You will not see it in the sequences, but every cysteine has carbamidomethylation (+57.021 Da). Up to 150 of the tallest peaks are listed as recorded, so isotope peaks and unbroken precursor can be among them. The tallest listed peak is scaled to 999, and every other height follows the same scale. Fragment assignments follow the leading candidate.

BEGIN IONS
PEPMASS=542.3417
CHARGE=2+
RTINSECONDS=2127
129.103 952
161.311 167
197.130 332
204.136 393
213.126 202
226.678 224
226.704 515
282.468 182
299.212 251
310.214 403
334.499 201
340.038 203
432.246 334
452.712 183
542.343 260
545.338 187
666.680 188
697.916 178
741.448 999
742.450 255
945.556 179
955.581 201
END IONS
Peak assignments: 204.136 -> y2 +GK, 432.246 -> y4 +LD, 545.338 -> y5 +I, 741.448 -> y7 +PV, 955.581 -> y9 +TI, 129.103 -> y1-H2O, 213.126 -> b2-NH3, 542.343 -> p++, 310.214 -> internal-IPV, 742.450 -> y7 iso1
Match: KTIPVILDGK (99%)
Elemental formula: C50H90N12O14 | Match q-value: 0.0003 | Neutral mass: 1082.669 Da | Order taken from the database: T2-I3, P4-V5, L7-D8, G9-K10

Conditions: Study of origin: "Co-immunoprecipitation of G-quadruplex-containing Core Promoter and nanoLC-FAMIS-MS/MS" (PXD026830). Organism(s): Homo sapiens. Sample conditions: strain: HEK293T; material: nuclear extract; extract: pull-down with biotinylated G4-containing core promoter DNA; treatment: TMPyP4; dose: 20 µM. Proteins were digested with trypsin. Measured on Orbitrap Exploris 480 (HCD).